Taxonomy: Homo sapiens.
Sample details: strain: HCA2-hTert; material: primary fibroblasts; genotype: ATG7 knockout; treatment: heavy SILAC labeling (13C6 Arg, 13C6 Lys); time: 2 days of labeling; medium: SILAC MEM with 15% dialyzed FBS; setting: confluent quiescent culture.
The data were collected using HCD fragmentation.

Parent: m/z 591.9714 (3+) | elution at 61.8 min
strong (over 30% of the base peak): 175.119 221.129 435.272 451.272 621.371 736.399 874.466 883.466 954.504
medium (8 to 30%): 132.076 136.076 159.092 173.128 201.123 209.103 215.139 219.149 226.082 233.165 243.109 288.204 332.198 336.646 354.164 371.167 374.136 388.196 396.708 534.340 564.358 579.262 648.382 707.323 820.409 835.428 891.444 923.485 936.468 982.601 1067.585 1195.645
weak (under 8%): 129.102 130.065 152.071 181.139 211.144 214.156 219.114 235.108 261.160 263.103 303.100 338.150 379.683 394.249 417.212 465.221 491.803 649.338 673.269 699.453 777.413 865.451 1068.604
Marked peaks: y1+ +R at 175.119, y2+ +L at 288.204, y3+ +F at 435.272, y4+ +V at 534.340, y5+ +S at 621.371, y6+ +D at 736.399, y7+ +F at 883.466, y8+ +A at 954.504, y9+ +L at 1067.585, y10+ +Q at 1195.645, b2+ +NQ at 243.109, b3+ +Q at 371.167, b5+ +AH at 579.262, b6+ +Q at 707.323, b6++ at 354.164, b7+ +L at 820.409, b8+ +A at 891.444, y7-H2O+ at 865.451, b2-NH3+ at 226.082, internal-AH at 209.103, internal-AF at 219.114, internal-FL-CO at 233.165, internal-FD-CO at 235.108, internal-FL at 261.160, internal-FD at 263.103, internal-LAF at 332.198, internal-QQAH at 465.221
Best match: NQQAHQLAFDSVFLR 99%
PTMs: none
Formula: C79H120N24O23
Precursor error: -1.9 ppm
Share of listed intensity explained: 58%
Source protein: Conserved oligomeric Golgi complex subunit 7 (COG7, P83436)
Organism: Homo sapiens
Observed mass: 1772.892 Da
Order not fixed by the main ion series: N1-Q2, A4-H5